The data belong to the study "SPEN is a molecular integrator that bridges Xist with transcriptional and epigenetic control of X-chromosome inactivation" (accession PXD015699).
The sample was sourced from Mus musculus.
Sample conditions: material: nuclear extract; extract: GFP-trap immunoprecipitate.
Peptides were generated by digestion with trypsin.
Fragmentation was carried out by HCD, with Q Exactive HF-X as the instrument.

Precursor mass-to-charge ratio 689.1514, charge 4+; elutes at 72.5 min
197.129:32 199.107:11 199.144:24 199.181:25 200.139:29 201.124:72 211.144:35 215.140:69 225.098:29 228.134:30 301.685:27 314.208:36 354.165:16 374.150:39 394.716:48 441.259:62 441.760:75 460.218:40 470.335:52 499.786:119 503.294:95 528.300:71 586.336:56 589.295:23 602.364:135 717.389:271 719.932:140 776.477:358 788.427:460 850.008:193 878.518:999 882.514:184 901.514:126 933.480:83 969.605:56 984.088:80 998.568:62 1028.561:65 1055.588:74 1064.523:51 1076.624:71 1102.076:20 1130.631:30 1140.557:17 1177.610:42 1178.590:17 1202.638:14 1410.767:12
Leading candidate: VVLREAGFLRPVTIFGPIADVAREK
How sure: 0.90
Modifications: none; Molecular formula: C127H209N35O33; Error: +0.5 ppm; Bond coverage: 10 of 24; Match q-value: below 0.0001; Residues the ladder does not order: L3-T13, A22-K25
Labelled peaks:
197.129 32 PV internal
199.107 11 unassigned
199.144 24 b2
199.181 25 unassigned
200.139 29 unassigned
201.124 72 VT internal
211.144 35 PI internal
215.140 69 TI internal
225.098 29 unassigned
228.134 30 unassigned
301.685 27 y5++
314.208 36 VTI internal
354.165 16 unassigned
374.150 39 unassigned
394.716 48 y7++
441.259 62 unassigned
441.760 75 unassigned
460.218 40 unassigned
470.335 52 unassigned
499.786 119 y9++
503.294 95 y4
528.300 71 y10++
586.336 56 unassigned
589.295 23 unassigned
602.364 135 y5
717.389 271 y6
719.932 140 b13++
776.477 358 b14++
788.427 460 y7
850.008 193 b15++
878.518 999 b16++
882.514 184 unassigned
901.514 126 y8
933.480 83 unassigned
969.605 56 unassigned
984.088 80 unassigned
998.568 62 y9
1028.561 65 unassigned
1055.588 74 y10
1064.523 51 unassigned
1076.624 71 b20++
1102.076 20 unassigned
1130.631 30 unassigned
1140.557 17 unassigned
1177.610 42 unassigned
1178.590 17 unassigned
1202.638 14 unassigned
1410.767 12 unassigned